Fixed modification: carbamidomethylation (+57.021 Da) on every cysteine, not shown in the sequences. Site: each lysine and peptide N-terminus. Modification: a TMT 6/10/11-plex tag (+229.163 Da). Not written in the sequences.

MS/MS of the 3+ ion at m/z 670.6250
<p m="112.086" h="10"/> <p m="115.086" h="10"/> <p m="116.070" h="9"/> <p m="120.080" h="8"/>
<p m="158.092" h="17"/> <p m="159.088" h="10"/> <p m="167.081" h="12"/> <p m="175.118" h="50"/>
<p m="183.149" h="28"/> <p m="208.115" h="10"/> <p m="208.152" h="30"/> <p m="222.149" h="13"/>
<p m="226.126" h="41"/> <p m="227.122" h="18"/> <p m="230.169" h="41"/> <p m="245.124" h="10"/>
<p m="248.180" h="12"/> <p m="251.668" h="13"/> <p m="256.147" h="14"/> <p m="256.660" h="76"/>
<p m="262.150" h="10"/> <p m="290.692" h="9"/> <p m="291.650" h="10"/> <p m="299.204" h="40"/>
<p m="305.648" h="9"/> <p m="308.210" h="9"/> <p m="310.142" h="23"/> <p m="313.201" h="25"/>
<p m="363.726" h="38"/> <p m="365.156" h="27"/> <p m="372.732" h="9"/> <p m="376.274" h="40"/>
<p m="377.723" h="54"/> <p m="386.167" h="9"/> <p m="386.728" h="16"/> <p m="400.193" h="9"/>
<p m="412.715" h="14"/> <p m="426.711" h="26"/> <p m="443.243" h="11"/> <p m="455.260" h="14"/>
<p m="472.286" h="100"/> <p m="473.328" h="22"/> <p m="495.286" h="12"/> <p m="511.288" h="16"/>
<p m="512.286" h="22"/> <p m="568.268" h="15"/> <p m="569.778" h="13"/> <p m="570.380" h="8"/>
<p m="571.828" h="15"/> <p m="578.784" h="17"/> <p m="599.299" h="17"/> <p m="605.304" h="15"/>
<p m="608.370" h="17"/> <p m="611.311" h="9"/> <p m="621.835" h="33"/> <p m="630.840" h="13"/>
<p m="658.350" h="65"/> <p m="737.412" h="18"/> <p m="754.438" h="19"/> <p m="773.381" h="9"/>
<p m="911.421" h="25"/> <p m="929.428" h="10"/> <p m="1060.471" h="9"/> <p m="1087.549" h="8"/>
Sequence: RGS(+79.97)LEMSS(+79.97)DGEPLSR, 0.60; alternatively RGS(+79.97)LEMS(+79.97)SDGEPLSR, 0.35
From protein: Zinc finger protein AEBP2 (AEBP2, Q6ZN18); Position in protein: 204-218; Taxon: Homo sapiens; Precursor neutral mass: 2008.853 Da
Interpreted peaks under the best match: 175.12 = y1; 262.15 = y2; 472.29 = y4; 658.35 = y6; 773.38 = y7; 222.15 = b2(2+); 305.65 = b3(2+); 426.71 = b5(2+); 158.09 = y1-NH3; 245.12 = y2-NH3; 455.26 = y4-NH3; 929.43 = y9-H3PO4; 1060.47 = y10-H3PO4; 256.66 = b3-H3PO4(2+); 313.20 = b4-H3PO4(2+); 754.44 = b5-H3PO4; 377.72 = b5-H3PO4(2+); 443.24 = b6-H3PO4(2+); 112.09 = immonium R-NH3; 230.17 = tag ion

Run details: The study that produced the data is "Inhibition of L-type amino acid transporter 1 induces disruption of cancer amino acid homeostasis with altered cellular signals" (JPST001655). Sample species: Homo sapiens. Conditions of this sample: material: biliary tract cancer cells; strain: KKU-100; time: 15 min; extract: Fe(III)-IMAC phosphopeptide enrichment. The enzyme used for digestion was trypsin. Data were collected on Q Exactive.